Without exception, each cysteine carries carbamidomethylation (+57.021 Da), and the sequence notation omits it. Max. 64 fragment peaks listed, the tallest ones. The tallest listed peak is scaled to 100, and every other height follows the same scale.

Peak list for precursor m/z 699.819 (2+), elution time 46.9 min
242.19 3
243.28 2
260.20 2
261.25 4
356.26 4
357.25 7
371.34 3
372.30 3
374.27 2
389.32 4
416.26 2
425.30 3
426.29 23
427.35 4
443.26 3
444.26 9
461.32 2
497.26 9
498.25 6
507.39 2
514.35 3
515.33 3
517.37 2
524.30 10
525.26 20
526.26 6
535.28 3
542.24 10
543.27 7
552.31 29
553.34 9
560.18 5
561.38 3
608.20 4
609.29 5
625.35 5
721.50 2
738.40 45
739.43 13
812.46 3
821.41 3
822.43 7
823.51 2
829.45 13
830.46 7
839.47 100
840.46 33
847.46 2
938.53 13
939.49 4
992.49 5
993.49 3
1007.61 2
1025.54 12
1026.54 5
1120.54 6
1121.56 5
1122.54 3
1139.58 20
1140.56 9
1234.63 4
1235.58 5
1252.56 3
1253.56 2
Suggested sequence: QMNSVTGEYQNK
Match confidence: high
Chemical formula: C57H91N17O22S; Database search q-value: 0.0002; Source protein: Uncharacterized protein (B9G79_07300, A0A1Z3N7D3); Residues: 140-151; Measured neutral mass: 1397.623 Da
Ions assigned: y2 (261.25), y3 (389.32), y4 (552.31), y6 (738.40), y7 (839.47), y8 (938.53), y9 (1025.54), y10 (1139.58), b2 (260.20), b3 (374.27), b4 (461.32), b5 (560.18), b8 (847.46), b11 (1252.56), y3-H2O (371.34), y3-NH3 (372.30), y4-NH3 (535.28), y7-H2O (821.41), y7-NH3 (822.43), y9-H2O (1007.61), b2-H2O (242.19), b3-H2O (356.26), b3-NH3 (357.25), b4-H2O (443.26), b4-NH3 (444.26), b5-H2O (542.24), b8-H2O (829.45), b9-H2O (992.49), b10-H2O (1120.54), b11-H2O (1234.63), b11-NH3 (1235.58), y4 M+1 (553.34), y6 M+1 (739.43), y7-NH3 M+1 (823.51), y7 M+1 (840.46), y8 M+1 (939.49), y9 M+1 (1026.54), y10 M+1 (1140.56)

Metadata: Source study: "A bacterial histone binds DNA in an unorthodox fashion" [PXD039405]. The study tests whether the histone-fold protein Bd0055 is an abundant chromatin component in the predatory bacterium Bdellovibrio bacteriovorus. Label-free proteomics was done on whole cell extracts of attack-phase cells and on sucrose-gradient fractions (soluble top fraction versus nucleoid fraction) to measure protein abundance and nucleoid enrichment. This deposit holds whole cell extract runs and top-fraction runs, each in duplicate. Conditions of this sample: organism: Bdellovibrio bacteriovorus; material: cells; extract: sucrose gradient top fraction (soluble cytosolic proteins); method: LTQ Orbitrap Velos, CID, 120 min stepped gradient. Proteolytic enzyme: trypsin. The fragments were produced by CID. Expect fragment mass errors of up to 0.5 m/z.